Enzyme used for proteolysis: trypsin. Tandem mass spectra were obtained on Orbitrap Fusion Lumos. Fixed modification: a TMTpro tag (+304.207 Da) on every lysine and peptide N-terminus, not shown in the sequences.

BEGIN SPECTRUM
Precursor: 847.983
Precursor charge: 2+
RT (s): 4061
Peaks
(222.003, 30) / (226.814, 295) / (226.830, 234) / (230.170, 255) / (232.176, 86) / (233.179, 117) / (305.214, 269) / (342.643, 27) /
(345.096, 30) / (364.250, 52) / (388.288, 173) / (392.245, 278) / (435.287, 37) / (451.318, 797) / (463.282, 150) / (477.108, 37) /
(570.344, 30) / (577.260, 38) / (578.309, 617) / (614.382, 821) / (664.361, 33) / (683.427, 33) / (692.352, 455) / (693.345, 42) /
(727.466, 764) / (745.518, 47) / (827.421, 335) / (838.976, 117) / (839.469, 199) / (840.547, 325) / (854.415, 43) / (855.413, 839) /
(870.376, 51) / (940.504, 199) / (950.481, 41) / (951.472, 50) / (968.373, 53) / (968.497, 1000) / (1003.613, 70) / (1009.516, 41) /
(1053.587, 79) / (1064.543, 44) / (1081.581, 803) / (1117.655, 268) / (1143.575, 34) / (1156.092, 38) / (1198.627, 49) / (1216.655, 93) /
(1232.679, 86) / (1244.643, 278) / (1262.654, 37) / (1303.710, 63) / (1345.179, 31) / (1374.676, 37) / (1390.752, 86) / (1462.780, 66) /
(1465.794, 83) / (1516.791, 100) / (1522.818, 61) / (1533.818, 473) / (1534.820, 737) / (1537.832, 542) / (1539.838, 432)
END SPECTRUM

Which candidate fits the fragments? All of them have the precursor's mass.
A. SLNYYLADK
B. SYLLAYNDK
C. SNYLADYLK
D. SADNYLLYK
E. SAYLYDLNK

SADNYLLYK, candidate D.

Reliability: 99%
Labelled peaks: 451.318 is y1, 614.382 is y2, 727.466 is y3, 840.547 is y4, 1003.613 is y5, 1117.655 is y6, 1232.679 is y7, 1303.710 is y8, 392.245 is b1, 463.282 is b2, 578.309 is b3, 692.352 is b4, 855.413 is b5, 968.497 is b6, 1081.581 is b7, 1244.643 is b8, 950.481 is b6-H2O, 951.472 is b6-NH3, 364.250 is a1, 435.287 is a2, 664.361 is a4, 827.421 is a5, 940.504 is a6, 1053.587 is a7, 1216.655 is a8, 838.976 is prec-H2O^2+, 839.469 is prec-NH3^2+, 305.214 is cleaved tag